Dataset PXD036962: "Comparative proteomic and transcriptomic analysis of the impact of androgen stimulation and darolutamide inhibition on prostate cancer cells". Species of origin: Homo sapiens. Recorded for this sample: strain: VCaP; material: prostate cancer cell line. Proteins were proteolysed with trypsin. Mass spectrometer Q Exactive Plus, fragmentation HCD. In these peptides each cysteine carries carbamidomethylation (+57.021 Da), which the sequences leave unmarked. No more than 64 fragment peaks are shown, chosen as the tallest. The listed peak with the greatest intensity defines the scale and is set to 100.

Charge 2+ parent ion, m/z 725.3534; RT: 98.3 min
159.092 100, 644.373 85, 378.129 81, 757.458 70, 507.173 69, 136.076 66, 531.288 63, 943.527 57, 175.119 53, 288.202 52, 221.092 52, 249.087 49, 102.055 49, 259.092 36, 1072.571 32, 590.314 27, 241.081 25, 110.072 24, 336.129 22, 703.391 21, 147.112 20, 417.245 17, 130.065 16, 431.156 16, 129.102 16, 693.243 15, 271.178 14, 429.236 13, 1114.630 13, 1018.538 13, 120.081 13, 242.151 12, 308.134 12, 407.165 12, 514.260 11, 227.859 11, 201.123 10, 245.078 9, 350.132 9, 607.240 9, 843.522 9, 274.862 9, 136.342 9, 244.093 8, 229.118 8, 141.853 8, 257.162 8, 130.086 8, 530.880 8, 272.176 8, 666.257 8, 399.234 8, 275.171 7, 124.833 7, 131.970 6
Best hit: (+27.99)-GYEEWLLNEIR (0.90)
Modifications: formylation on the N-terminus
Calculated mass: 1448.6936 Da
Mass error: -0.9 ppm
Cleavages seen: 9 of 10
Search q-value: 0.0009
Neutral mass: 1448.692 Da
Order not fixed by the main ion series: G1-Y2
Identified fragments: imm E = 102.06 | imm Y = 136.08 | imm W = 159.09 | y1+ = 175.12 | a2+ = 221.09 | int EE-H2O = 241.08 | int NE = 244.09 | b2+ = 249.09 | int EE = 259.09 | y2-NH3+ = 271.18 | y2+ = 288.20 | a3+ = 350.13 | b3+ = 378.13 | y3-H2O+ = 399.23 | y3+ = 417.25 | b4+ = 507.17 | y4-NH3+ = 514.26 | y4+ = 531.29 | y5+ = 644.37 | b5+ = 693.24 | y6+ = 757.46 | y7+ = 943.53 | y8+ = 1072.57